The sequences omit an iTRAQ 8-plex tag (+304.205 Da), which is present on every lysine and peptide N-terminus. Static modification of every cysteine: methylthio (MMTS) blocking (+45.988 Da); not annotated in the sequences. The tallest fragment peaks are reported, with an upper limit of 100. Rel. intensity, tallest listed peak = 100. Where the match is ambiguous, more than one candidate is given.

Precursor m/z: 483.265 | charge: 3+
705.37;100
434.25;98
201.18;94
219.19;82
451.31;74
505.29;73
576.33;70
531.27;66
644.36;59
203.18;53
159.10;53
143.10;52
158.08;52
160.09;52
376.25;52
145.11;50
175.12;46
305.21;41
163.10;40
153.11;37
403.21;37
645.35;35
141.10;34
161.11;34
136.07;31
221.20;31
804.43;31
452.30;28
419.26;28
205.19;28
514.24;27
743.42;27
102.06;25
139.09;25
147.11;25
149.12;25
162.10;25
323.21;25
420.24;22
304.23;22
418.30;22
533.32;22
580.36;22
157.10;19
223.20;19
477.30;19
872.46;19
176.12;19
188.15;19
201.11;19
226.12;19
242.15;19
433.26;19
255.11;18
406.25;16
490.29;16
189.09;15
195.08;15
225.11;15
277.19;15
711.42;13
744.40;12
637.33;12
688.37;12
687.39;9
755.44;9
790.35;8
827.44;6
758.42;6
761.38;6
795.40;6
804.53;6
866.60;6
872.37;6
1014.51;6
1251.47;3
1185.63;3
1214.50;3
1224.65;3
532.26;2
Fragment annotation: 175.12 y1+, 403.21 y3+, 531.27 y4+, 743.42 y6+, 872.46 y7+, 434.25 b1+, 505.29 b2+, 576.33 b3+, 705.37 b4+, 804.43 b5+, 514.24 y4-NH3+, 477.30 a2+, 305.21 tag ion
Proposed sequence: EAAEVLQNNR
How sure: very strong, 99%
Other candidates: none found
Modifications: only the fixed ones; Theoretical neutral mass: 1446.7734 Da; Bonds covered: 8 of 9; Species: Homo sapiens; Order not fixed by the main ion series: none

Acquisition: In terms of species, the sample is from Homo sapiens. Sample conditions: strain: Calu-3; material: cells. Protease for the digest: trypsin. MS/MS acquired on TripleTOF 5600.